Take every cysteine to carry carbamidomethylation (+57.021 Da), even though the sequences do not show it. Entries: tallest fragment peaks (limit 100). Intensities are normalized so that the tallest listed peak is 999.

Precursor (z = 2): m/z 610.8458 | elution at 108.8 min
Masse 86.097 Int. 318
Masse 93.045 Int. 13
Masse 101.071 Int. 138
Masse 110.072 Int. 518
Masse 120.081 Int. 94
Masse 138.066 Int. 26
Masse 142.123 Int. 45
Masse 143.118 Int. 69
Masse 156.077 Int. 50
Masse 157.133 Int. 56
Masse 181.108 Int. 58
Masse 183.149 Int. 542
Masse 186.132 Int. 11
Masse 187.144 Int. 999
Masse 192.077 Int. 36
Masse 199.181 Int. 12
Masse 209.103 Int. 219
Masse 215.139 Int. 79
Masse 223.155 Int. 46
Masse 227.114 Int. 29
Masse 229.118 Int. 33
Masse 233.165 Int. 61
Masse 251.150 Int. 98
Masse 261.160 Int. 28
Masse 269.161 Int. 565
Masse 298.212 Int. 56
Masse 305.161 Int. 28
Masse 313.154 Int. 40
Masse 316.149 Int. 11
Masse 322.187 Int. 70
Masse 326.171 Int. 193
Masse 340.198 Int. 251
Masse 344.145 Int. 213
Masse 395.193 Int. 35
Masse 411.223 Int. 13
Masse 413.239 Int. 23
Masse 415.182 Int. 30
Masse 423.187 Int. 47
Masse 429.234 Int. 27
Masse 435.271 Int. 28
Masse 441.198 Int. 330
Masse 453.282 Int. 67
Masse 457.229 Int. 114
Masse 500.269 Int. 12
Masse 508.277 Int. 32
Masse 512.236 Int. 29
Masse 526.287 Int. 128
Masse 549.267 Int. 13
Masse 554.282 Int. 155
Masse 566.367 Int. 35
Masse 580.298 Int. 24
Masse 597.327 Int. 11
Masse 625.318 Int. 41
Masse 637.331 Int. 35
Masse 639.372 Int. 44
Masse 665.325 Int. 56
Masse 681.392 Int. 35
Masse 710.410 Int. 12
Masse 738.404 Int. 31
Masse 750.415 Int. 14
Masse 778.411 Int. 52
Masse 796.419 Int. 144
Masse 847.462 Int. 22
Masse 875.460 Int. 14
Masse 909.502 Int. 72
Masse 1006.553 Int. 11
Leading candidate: TLPLDDLIAHL, very strong
Formula: C56H93N13O17
Backbone bonds with an ion: 8 of 10
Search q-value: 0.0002
Protein match: Homoserine dehydrogenase (HOM6, P31116)
Peptide ends: one end was not made by the enzyme
Order not shown by the fragments: T1-L2, H10-L11
Fragment annotation: 86.10 immonium L/I, 110.07 immonium H, 181.11 int(AH-28), 187.14 a2, 209.10 int(AH), 215.14 b2, 229.12 int(LD), 251.15 y2-18, 269.16 y2, 298.21 int(LIA), 322.19 y3-18, 326.17 int(PLD), 340.20 y3, 344.15 int(LDD), 413.24 int(DLIA), 435.27 y4-18, 441.20 int(PLDD), 453.28 y4, 457.23 int(LDDL), 554.28 int(PLDDL), 566.37 y5, 681.39 y6, 778.41 y7-18, 796.42 y7, 909.50 y8, 1006.55 y9

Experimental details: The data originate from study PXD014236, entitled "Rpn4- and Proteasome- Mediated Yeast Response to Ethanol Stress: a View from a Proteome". The material is from Saccharomyces cerevisiae. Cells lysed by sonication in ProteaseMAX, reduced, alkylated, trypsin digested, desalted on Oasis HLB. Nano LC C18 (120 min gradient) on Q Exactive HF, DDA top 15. Recorded for this sample: medium: YPD. Proteins were subjected to digestion with trypsin. The measurements were made on Q Exactive HF.